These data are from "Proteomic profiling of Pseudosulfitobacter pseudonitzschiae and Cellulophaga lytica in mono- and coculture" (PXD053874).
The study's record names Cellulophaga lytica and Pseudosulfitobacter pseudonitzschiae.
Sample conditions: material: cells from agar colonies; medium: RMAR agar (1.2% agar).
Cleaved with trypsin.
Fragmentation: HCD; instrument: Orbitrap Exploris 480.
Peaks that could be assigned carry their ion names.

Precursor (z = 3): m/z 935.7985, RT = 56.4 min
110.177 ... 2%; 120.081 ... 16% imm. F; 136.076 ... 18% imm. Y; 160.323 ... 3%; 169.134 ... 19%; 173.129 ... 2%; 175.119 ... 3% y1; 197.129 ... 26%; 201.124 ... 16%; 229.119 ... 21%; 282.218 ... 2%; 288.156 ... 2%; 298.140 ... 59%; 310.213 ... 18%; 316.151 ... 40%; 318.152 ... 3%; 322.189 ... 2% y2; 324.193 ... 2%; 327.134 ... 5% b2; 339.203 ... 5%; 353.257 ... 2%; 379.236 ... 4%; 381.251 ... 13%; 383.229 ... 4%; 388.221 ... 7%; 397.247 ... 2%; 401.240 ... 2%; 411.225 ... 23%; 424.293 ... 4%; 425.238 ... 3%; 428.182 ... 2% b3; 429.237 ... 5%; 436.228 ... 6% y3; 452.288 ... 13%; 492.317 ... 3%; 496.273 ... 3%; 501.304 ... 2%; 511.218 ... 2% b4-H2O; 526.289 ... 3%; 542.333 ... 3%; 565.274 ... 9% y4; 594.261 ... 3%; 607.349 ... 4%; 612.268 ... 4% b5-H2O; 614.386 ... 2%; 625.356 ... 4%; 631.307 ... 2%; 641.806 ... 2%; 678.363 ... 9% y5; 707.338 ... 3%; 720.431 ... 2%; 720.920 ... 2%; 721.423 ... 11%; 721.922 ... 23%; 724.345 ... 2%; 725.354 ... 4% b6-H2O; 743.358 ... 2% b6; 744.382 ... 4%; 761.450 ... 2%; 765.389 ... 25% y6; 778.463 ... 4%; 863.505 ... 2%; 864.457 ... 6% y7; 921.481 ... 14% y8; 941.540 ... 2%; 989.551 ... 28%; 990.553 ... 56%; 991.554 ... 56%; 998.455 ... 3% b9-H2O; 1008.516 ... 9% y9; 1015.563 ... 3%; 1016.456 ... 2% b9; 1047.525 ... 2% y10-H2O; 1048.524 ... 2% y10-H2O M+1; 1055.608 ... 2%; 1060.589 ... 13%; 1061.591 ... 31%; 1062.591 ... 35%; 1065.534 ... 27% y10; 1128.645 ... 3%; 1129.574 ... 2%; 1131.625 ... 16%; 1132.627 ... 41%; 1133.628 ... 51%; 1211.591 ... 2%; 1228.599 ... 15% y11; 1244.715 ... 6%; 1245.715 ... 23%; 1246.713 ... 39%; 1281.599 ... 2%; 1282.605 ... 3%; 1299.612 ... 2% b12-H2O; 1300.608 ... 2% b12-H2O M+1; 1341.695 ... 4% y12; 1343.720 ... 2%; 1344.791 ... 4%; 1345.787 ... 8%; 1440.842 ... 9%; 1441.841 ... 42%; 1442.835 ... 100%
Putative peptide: YYTTTIGSEISTFLYGSGVSIENFR, very high
Modifications: none; Molecular formula: C128H189N29O42; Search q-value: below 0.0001; Taxon: Cellulophaga lytica; Measured neutral mass: 2804.374 Da; Residues whose order the peaks leave open: T4-I6, G7-E9, I10-F13
Probable second peptide in the scan: DLSLPVIAAPMFLISGPK, charge 2, m/z 935.03; its peaks: b2 229.119, b3 316.151, y4 388.221, b4 429.237, y5 501.304, b5 526.289, y6 614.386, b6 625.356, y9 989.551, y10 1060.589, y11 1131.625, y12 1244.715